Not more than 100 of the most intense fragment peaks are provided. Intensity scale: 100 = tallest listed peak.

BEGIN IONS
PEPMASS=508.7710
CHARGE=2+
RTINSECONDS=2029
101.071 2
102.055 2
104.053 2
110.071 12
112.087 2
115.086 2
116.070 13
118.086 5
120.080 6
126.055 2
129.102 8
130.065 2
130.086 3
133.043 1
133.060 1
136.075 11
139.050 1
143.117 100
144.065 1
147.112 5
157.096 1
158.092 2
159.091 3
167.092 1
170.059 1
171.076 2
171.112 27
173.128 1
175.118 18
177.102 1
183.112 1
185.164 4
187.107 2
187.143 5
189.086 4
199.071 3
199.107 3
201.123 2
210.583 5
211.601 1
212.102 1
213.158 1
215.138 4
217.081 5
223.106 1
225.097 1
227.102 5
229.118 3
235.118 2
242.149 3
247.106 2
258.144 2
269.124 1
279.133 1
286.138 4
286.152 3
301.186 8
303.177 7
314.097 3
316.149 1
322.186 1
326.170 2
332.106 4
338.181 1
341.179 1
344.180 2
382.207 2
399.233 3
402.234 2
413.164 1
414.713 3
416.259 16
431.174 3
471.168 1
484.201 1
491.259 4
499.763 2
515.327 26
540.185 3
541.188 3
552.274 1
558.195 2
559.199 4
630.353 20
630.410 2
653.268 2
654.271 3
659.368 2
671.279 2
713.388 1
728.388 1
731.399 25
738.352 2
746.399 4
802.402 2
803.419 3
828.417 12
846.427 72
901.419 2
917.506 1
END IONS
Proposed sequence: GIDTDVLQR
Match confidence: 99%
Mods: none; Formula: C42H73N13O16; Calculated monoisotopic mass: 1015.5298 Da; Explained intensity: 67%; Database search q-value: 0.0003; Observed mass: 1015.527 Da; Stretches of unproven order: G1-I2
Labelled peaks:
* 143.117 = a2
* 846.427 = y7
* 171.112 = b2
* 515.327 = y4
* 731.399 = y6
* 630.353 = y5
* 175.118 = y1
* 416.259 = y3
* 828.417 = y7-H2O
* 303.177 = y2
* 217.081 = int(DT)
* 286.138 = b3
* 332.106 = int(DTD)
* 185.164 = int(VL-CO)
* 189.086 = int(DT-CO)
* 431.174 = int(DTDV)
* 414.713 = y7-H2O++
* 229.118 = int(ID)
* 314.097 = int(DTD-H2O)
* 399.233 = y3-NH3
* 199.071 = int(DT-H2O)
* 286.152 = y2-NH3
* 242.149 = int(LQ)
* 101.071 = Imm-Q
* 201.123 = int(ID-CO)
* 112.087 = Imm-R-NH3
* 158.092 = y1-NH3
* 499.763 = prec-H2O++
* 258.144 = a3
* 213.158 = int(VL)
* 713.388 = y6-H2O
* 484.201 = b5-H2O
* 316.149 = int(TDV)

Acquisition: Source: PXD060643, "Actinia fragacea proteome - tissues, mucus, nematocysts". Material from Actinia fragacea was analysed. Protease for the digest: trypsin. Instrument used: Q Exactive HF. Fragmentation used: HCD.